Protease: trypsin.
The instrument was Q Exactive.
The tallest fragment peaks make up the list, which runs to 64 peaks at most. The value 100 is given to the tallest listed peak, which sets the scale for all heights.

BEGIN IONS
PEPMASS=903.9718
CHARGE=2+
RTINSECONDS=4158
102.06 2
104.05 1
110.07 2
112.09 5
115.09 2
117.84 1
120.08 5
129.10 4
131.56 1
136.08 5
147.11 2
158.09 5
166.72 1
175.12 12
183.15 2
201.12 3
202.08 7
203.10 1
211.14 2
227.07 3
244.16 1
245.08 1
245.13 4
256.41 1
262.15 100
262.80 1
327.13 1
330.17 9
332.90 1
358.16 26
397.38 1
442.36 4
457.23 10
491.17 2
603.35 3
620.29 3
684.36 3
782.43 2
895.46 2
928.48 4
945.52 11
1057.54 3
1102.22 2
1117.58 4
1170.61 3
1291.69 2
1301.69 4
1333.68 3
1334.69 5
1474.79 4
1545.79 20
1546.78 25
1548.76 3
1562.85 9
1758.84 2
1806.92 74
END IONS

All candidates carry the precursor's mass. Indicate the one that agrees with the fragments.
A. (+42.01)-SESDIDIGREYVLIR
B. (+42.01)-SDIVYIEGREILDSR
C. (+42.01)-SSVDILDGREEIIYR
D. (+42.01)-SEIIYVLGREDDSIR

Answer: B

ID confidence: confident, 99%
Peak annotations:
m/z 102.06: a1
m/z 112.09: Imm-R-NH3
m/z 136.08: Imm-Y
m/z 158.09: y1-NH3
m/z 175.12: y1
m/z 227.07: b2-H2O
m/z 245.08: b2
m/z 245.13: y2-NH3
m/z 262.15: y2
m/z 330.17: a3
m/z 358.16: b3
m/z 457.23: b4
m/z 603.35: y5
m/z 620.29: b5
m/z 895.46: precursor-NH3²⁺
m/z 928.48: y8-NH3
m/z 945.52: y8
m/z 1057.54: b9-H2O
m/z 1170.61: y10-NH3
m/z 1333.68: y11-NH3
m/z 1334.69: y11-NH3 iso1
m/z 1545.79: b13
m/z 1546.78: b13 iso1
m/z 1562.85: y13
m/z 1806.92: precursor